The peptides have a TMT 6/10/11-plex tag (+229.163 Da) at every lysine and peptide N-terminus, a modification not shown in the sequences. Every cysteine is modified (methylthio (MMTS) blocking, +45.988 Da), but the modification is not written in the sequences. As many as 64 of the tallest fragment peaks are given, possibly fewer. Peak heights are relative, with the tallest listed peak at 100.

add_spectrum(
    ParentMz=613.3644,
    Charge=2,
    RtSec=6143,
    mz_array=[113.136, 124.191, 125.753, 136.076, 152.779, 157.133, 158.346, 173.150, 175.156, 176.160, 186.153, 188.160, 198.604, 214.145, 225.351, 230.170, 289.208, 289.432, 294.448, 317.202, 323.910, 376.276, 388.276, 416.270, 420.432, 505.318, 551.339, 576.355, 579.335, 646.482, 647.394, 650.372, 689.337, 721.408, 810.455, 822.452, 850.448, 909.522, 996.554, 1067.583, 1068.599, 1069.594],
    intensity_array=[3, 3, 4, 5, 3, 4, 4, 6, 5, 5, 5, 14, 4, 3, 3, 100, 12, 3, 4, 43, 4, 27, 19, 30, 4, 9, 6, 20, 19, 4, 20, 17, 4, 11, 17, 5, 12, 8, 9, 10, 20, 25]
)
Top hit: SVYAAEK
Confidence: confident
Chemical formula: C50[13C]8H94N10[15N]2O16; Residues the ladder does not order: none
Peak annotations:
- 376.276: y1
- 505.318: y2
- 576.355: y3
- 647.394: y4
- 810.455: y5
- 909.522: y6
- 317.202: b1
- 416.270: b2
- 579.335: b3
- 650.372: b4
- 721.408: b5
- 850.448: b6
- 289.208: a1
- 388.276: a2
- 551.339: a3
- 822.452: a6
- 136.076: immonium Y
- 230.170: intact tag

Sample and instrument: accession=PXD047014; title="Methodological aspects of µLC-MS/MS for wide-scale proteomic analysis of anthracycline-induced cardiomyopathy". Source species: Oryctolagus cuniculus. Sample conditions: strain: New Zealand White; material: left ventricular myocardium; tmt channels: daunorubicin-treated and saline control, 3 animals each. Digestion of the proteins employed trypsin. The mass spectrometer used was Q Exactive, with HCD as the fragmentation method.